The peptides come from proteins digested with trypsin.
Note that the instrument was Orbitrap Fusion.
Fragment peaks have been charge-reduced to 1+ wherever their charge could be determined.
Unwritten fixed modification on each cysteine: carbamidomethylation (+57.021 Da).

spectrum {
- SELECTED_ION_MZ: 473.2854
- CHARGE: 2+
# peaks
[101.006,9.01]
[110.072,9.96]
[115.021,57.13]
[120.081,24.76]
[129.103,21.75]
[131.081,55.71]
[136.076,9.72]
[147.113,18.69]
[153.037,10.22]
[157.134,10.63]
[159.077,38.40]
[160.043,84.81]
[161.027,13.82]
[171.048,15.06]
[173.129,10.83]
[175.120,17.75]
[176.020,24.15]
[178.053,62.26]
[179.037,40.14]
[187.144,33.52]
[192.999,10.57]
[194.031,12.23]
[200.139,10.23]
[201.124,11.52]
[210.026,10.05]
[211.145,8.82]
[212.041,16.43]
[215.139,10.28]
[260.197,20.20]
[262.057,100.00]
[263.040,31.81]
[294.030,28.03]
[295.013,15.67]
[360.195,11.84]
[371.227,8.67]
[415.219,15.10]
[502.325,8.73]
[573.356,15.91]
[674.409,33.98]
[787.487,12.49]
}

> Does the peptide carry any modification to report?
None to report.

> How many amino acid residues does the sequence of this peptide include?
Residue count: 9.

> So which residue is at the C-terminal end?
Lysine (K)

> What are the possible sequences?
SALTAIEIK
How sure: 99%

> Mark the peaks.
y1 at 147.113, y2 at 260.197, y4 at 502.325, y5 at 573.356, y6 at 674.409, y7 at 787.487, b2 at 159.077, y1-H2O at 129.103, y3-H2O at 371.227, a2 at 131.081, int TAIE at 415.219